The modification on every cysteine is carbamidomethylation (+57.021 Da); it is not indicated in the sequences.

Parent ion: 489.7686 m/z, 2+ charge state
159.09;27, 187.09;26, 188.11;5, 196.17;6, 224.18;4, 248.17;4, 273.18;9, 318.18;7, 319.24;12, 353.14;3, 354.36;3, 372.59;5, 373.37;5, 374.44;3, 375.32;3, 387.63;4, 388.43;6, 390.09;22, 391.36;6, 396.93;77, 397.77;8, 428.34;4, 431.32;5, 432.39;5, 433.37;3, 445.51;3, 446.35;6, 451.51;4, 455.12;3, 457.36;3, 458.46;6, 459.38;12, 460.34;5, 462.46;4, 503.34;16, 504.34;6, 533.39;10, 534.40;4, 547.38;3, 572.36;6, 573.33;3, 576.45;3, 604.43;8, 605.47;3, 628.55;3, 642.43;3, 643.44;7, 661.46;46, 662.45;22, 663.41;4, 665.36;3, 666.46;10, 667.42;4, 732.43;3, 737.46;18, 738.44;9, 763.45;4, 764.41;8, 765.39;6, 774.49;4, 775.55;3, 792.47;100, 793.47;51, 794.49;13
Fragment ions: 792.47 y8 | 396.93 y8^2 | 793.47 y8 iso1 | 661.46 y7 | 159.09 a2 | 187.09 b2 | 662.45 y7 iso1 | 319.24 y3 | 533.39 y5 | 604.43 y6 | 318.18 b3 | 643.44 y7-H2O | 432.39 y4 | 774.49 y8-H2O | 534.40 y5 iso1 | 248.17 y2 | 642.43 b7-H2O | 375.32 b4 | 605.47 y6 iso1 | 547.38 b6
Possible sequences:
1. SVMGATLATK: near certain, 99%
Chemical formula: C41H75N11O14S; Calculated monoisotopic mass: 977.5216 Da; Precursor mass error: +1.1 ppm; Explained intensity: 61%; Bond coverage: 7 of 9

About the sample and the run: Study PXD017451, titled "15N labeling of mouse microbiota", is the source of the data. Digested with trypsin. Instrument: LTQ Orbitrap Elite; fragmentation: CID. Fragment m/z values are accurate only to about 0.5.